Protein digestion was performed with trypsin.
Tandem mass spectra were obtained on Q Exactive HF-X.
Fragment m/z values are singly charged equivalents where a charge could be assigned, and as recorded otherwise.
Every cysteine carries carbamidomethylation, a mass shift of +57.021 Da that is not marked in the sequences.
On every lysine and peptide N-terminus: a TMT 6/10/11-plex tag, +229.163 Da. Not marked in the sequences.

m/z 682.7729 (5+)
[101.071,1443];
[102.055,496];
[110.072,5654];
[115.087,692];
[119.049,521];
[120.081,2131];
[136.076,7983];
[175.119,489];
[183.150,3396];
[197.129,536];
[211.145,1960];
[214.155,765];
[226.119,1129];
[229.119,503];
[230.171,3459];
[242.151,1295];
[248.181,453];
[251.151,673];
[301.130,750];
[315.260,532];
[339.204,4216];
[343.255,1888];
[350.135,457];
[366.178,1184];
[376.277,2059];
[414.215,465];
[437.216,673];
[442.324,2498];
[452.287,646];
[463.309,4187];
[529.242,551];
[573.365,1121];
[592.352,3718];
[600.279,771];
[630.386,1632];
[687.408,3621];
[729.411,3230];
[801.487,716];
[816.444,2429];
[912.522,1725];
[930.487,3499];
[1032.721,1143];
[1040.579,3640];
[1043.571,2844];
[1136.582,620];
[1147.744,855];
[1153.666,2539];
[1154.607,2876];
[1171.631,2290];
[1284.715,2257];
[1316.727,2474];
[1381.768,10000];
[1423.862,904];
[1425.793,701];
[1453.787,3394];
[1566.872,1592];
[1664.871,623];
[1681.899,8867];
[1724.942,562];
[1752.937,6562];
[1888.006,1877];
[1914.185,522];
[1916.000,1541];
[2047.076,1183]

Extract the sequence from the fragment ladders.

With m/z 682.7729 and charge 5+, the precursor has a neutral mass of 3408.828 Da.

y ladder, read from the C-terminal end, beginning with water plus a proton (19.018):
y1 376.277: +357.259 = K(+229.16)
y2 463.309: +87.032 = S
y3 592.352: +129.043 = E
y4 729.411: +137.059 = H
y5 816.444: +87.033 = S
y6 930.487: +114.043 = N
y7 1043.571: +113.084 = L/I
y8 1171.631: +128.060 = Q
y9 1284.715: +113.084 = L/I
y10 1381.768: +97.053 = P
Remaining mass between the last y ion and MH+: 2028.07 = an open gap

Beginning at a proton (1.007), read the b ions from the N-terminus:
b1 343.255: +342.248 = L/I with the terminal +229.16
b2 442.324: +99.069 = V
b3 573.365: +131.041 = M
b4 630.386: +57.021 = G
b5 687.408: +57.022 = G
b7 912.522: +225.114 = a gap (could be P + Q, in either order)
b8 1040.579: +128.057 = Q
b9 1153.666: +113.087 = L/I
b10 1316.727: +163.061 = Y
b11 1453.787: +137.060 = H
b12 1566.872: +113.085 = L/I
b13 1681.899: +115.027 = D
b14 1752.937: +71.038 = A
b15 1916.000: +163.063 = Y

From b 1916.000, y 1381.768 and the neutral mass: 113.07 = L/I

The steps fix LVMGG[225.114 Da]QLYHLDAYLPLQLNSHESK, where a mass stands for residues that they leave open. Mass does not tell L from I, so L stands for either.

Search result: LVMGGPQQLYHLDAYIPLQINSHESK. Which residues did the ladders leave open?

The gap of 225.114 is PQ, calculated 225.111.
Total: 3408.827 Da calculated, 3408.828 Da from the precursor.

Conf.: secure
Interpreted peaks: imm(Q) 101.07 | imm(E) 102.06 | imm(H) 110.07 | imm(Y) 136.08 | int(IP-28) 183.15 | int(IP) 211.15 | int(QL-28) 214.16 | int(PQ) 226.12 | int(LD) 229.12 | cleaved tag 230.17 | int(QL) 242.15 | int(HL) 251.15 | int(YH) 301.13 | a1 315.26 | int(PLQ) 339.20 | b1 343.26 | int(DAY) 350.14 | int(HLD) 366.18 | y1 376.28 | int(LYH) 414.22 | int(HLDA) 437.22 | b2 442.32 | int(IPLQ) 452.29 | y2 463.31 | int(YHLD) 529.24 | b3 573.37 | y3 592.35 | b4 630.39 | b5 687.41 | y4 729.41 | y5 816.44 | b7 912.52 | y6 930.49 | b8 1040.58 | y7 1043.57 | b9 1153.67 | y8-17 1154.61 | y8 1171.63 | y9 1284.72 | b10 1316.73 | y10 1381.77 | a11 1425.79 | b11 1453.79 | b12 1566.87 | b13-17 1664.87 | b13 1681.90 | a14 1724.94 | b14 1752.94 | a15 1888.01 | b15 1916.00